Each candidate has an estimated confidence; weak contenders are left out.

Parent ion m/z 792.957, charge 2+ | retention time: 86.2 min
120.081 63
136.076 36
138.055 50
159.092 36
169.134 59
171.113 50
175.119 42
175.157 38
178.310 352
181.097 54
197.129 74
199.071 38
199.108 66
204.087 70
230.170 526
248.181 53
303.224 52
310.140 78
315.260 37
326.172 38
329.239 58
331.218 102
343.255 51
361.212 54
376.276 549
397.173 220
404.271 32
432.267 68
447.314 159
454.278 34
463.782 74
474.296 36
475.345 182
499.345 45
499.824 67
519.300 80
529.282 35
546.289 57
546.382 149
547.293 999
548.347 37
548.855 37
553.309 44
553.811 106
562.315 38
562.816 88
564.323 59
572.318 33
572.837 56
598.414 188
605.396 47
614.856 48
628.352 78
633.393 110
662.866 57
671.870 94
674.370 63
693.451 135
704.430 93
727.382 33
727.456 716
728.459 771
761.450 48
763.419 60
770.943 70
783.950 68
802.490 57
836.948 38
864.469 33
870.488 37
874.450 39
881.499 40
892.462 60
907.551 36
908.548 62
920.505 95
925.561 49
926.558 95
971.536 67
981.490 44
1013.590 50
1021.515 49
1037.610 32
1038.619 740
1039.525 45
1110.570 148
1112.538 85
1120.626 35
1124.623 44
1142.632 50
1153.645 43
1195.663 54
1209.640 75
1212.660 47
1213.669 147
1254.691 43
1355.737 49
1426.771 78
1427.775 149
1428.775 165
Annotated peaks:
547.293,b3
1038.619,y7
376.276,y1
230.170,tag ion
475.345,y2
546.382,y3
1110.570,b8
693.451,y4
331.218,b1
519.300,a3
1209.640,b9
783.950,precursor-H2O^2
432.267,b2
120.081,immonium F
892.462,b6
303.224,a1
1021.515,b7-H2O
1039.525,b7
1254.691,y9
1153.645,y8
874.450,b6-H2O
529.282,b3-H2O
864.469,a6
404.271,a2
Interpretation: (+229.16)-TTDPFTFAVK(+229.16), 0.99
Backbone bonds with an ion: 7 of 9 | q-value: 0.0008 | Precursor neutral mass: 1583.899 Da

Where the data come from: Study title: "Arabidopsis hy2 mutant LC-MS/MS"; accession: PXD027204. The sample derives from Arabidopsis thaliana. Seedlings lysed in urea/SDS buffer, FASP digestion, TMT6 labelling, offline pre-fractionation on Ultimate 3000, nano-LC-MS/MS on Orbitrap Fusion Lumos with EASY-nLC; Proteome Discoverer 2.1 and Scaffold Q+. Sample details: strain: Col-4; material: seedlings; genotype: wild type; medium: half-strength Murashige and Skoog, 1% sucrose, agar; fraction: 5. The digesting enzyme was trypsin. Fragment spectra were generated by HCD and measured on Orbitrap Fusion Lumos.